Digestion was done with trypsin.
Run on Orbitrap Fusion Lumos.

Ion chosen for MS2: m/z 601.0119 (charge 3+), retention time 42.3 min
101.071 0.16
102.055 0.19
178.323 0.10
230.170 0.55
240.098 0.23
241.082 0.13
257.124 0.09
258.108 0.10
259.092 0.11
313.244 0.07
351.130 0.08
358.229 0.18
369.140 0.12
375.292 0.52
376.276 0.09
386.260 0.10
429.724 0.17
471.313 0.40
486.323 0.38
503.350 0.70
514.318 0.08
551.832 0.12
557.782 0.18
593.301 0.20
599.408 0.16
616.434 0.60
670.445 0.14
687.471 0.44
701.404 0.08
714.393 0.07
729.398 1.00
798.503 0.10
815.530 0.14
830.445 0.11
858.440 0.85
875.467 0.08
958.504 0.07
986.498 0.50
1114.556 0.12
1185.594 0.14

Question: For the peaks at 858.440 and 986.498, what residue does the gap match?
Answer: Measured gap 128.058 versus residue mass 128.059: a match to glutamine (Q).

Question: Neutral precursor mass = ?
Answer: That works out to 1800.014 Da: (m/z − 1.00728) × 3.

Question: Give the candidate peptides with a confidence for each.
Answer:
#1 (tmt)-QLEEEQSVRPK(tmt), probability 99%

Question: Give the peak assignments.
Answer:
  101.07 immonium Q
  102.06 immonium E
  230.17 tag ion
  358.23 b1
  376.28 y1
  471.31 b2
  701.40 a4
  729.40 b4
  798.50 y5-NH3
  815.53 y5
  830.45 a5
  858.44 b5
  958.50 a6
  986.50 b6

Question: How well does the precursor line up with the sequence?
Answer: The m/z calculates to 601.0122, so the error is -0.5 ppm.

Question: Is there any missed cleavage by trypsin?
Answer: None present.